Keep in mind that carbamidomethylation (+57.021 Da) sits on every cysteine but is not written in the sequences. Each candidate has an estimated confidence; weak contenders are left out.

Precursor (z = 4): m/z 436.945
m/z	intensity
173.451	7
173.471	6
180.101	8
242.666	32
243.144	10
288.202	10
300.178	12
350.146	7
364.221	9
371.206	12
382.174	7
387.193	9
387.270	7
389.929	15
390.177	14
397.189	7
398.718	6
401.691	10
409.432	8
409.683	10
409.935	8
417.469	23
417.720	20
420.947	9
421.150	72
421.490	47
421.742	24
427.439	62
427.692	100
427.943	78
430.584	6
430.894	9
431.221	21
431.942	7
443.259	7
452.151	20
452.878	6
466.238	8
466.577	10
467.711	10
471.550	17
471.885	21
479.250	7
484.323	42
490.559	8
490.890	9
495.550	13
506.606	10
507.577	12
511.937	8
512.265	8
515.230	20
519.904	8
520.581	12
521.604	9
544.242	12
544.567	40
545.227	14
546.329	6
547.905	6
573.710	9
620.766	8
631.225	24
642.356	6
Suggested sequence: IM[Oxidation]CHDDDDKDPVLR (almost certain)
Theoretical neutral mass: 1743.7556 Da
Explained intensity: 24%
Bonds covered: 9 of 13
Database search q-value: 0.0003
Protein: DENN domain-containing protein 5A (Dennd5a, Q6PAL8)
Location: 589-602
Organism: Mus musculus
Measured neutral mass: 1743.751 Da
Order not shown by the fragments: C3-D6, L13-R14
Ion assignments: 484.323 (y4) | 544.567 (y13+++) | 242.666 (y4++) | 421.742 (y7++) | 631.225 (b10++) | 452.151 (b7++) | 495.550 (y12+++) | 300.178 (y5++) | 288.202 (y2) | 364.221 (y6++) | 420.947 (precursor-CH4SO++++) | 573.710 (b9++) | 387.270 (y3) | 479.250 (y8++)

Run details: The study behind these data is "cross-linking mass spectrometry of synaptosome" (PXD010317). Sample: Mus musculus. Recorded for this sample: run type: fraction series; strain: C57BL/6; material: hippocampus; extract: synaptosome fraction; treatment: DSSO cross-linking; fraction: SCX fraction 18. For digestion, trypsin was used. The instrument was LTQ Orbitrap Elite, and the fragmentation method was CID.